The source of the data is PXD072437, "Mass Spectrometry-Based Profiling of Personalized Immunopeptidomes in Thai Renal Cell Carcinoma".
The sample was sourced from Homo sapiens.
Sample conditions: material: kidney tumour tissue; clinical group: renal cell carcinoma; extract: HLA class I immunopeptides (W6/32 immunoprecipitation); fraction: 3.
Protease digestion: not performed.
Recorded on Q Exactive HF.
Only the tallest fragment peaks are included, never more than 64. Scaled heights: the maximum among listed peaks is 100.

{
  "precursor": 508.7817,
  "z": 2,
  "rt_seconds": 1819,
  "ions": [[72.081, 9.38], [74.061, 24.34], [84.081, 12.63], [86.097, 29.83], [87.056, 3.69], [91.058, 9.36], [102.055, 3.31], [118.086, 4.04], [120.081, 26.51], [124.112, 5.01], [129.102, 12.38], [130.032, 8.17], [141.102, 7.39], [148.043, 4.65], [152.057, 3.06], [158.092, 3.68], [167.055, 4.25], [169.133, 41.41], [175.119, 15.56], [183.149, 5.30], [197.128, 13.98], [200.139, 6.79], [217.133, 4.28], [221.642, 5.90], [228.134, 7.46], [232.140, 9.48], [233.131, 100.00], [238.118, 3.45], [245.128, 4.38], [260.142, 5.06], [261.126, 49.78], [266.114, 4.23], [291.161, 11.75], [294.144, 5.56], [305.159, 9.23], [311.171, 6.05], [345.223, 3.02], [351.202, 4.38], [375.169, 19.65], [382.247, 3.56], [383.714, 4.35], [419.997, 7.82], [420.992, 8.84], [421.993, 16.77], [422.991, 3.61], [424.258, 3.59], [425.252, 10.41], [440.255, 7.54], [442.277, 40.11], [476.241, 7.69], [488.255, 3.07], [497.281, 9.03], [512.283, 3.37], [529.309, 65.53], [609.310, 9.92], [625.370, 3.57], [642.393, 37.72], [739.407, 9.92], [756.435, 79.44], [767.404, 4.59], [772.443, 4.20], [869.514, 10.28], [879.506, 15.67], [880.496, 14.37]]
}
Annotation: immonium L/I = 86.097; immonium N = 87.056; y1-NH3 = 158.092; y1 = 175.119; b2-CH4SO = 197.128; int LN-CO = 200.139; y4^2 = 221.642; int LN = 228.134; y2 = 232.140; a2 = 233.131; b2 = 261.126; b3-CH4SO = 311.171; y3 = 345.223; b3 = 375.169; b4-CH4SO = 424.258; y4-NH3 = 425.252; y4 = 442.277; b4 = 488.255; y5-NH3 = 512.283; y5 = 529.309; y6-NH3 = 625.370; y6 = 642.393; y7-NH3 = 739.407; y7 = 756.435; b7-H2O = 767.404; y8 = 869.514
Best candidate: M(+15.99)LNISPIGR
Estimated probability: 99%
Mods: oxidation on M1
Monoisotopic mass: 1015.5485 Da
Mass error: +0.4 ppm
Matched intensity: 61%
Cleavages seen: 8 of 8
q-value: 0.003
Protein: Phosphomannomutase 1 (PMM1, Q92871)
Residues: 135-143
Organism: Homo sapiens
Order not shown by the fragments: none